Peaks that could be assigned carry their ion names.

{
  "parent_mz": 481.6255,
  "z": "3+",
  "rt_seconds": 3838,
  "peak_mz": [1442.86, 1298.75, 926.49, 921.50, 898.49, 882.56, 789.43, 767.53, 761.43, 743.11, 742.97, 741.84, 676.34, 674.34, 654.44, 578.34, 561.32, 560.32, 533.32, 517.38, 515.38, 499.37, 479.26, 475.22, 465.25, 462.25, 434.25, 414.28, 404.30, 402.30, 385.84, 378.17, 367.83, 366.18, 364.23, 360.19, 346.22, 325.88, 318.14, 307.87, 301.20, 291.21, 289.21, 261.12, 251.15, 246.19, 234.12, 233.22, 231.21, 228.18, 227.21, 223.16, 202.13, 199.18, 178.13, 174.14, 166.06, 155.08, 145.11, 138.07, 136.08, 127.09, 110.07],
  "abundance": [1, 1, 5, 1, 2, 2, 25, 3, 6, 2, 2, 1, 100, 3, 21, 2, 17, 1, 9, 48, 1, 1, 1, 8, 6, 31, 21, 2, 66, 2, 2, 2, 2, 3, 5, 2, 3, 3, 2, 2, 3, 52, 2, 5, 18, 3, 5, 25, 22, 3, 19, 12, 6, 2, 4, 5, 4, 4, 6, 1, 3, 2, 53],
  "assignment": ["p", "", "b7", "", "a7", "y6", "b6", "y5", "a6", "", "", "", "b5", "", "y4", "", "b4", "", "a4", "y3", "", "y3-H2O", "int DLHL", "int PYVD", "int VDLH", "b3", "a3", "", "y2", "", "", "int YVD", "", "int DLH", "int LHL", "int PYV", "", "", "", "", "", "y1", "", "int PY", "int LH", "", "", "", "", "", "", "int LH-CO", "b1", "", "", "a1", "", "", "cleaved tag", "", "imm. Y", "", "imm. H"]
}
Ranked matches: {"(+144.10)-GPYVDLHLLK(+144.10)": "near certain"}
Modifications: an iTRAQ 4-plex tag on the N-terminus and an iTRAQ 4-plex tag on K10
Chemical formula: C63[13C]6H111N15[15N]2O16
Calculated monoisotopic mass: 1441.8537 Da
Error: +0.7 ppm
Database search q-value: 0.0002
Source protein: Small ribosomal subunit protein uS19 (rpsS, Q5F5T1)
Location: 8-17
Taxon: Neisseria gonorrhoeae
Residues the ladder does not order: P2-Y3

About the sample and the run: This sample is of Neisseria gonorrhoeae origin. The study compares the whole-cell proteomes of three extended-spectrum cephalosporin-resistant Neisseria gonorrhoeae clinical isolates with the susceptible reference strain ATCC 49226 to explore resistance mechanisms. All four strains were labelled with iTRAQ 4plex, mixed, and fractionated by high-pH reversed-phase chromatography before low-pH nano-LC-MS/MS. The sample: material: cells; medium: GC agar; time: 20 h growth; extract: whole-cell lysate, tryptic peptides; itraq channels: reference strain ATCC 49226 (114) and three cephalosporin-resistant clinical isolates (115, 116, 117). Peptides were generated by digestion with trypsin. Instrument: Q Exactive.